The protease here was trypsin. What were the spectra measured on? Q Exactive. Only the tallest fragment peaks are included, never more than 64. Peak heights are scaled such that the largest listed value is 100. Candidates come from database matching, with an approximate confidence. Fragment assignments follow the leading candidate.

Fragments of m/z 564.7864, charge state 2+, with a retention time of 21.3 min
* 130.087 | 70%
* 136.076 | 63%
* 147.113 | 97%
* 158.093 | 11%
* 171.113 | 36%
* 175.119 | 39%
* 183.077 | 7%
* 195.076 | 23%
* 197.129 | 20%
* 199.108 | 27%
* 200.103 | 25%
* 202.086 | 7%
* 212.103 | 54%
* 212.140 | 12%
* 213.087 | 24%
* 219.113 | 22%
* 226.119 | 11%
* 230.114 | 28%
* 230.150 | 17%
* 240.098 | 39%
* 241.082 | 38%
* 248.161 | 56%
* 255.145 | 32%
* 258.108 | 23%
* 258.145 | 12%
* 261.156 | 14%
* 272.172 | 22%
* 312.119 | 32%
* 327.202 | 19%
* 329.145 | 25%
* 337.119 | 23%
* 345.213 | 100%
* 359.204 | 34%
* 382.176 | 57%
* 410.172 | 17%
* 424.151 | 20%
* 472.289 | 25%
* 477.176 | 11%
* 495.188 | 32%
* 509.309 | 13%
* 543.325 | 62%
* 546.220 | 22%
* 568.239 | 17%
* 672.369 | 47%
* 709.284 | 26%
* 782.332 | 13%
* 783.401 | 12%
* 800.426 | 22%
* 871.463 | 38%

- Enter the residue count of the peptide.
  Number of residues: 10.

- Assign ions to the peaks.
  - y1, 175.119
- y2, 272.172
- y3, 359.204
- y4, 472.289
- y5, 543.325
- y6, 672.369
- y7, 800.426
- y8, 871.463
- b2, 258.108
- b3, 329.145
- y1-NH3, 158.093
- y2-NH3, 255.145
- y7-NH3, 783.401
- b2-H2O, 240.098
- b2-NH3, 241.082
- b3-NH3, 312.119
- b5-H2O, 568.239
- a2, 230.114

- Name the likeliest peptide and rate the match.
  QEAQEALSPR
Assignment confidence: 99%

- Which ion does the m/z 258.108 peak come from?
  Peak m/z 258.108 -> b2: the first 2 residues (QE), charge 1+.

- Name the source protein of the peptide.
  Cell growth regulator with EF hand domain protein 1 (CGREF1, F6RYJ8), residues 197 to 206.

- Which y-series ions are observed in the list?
  y1, y2, y3, y4, y5, y6, y7 and y8.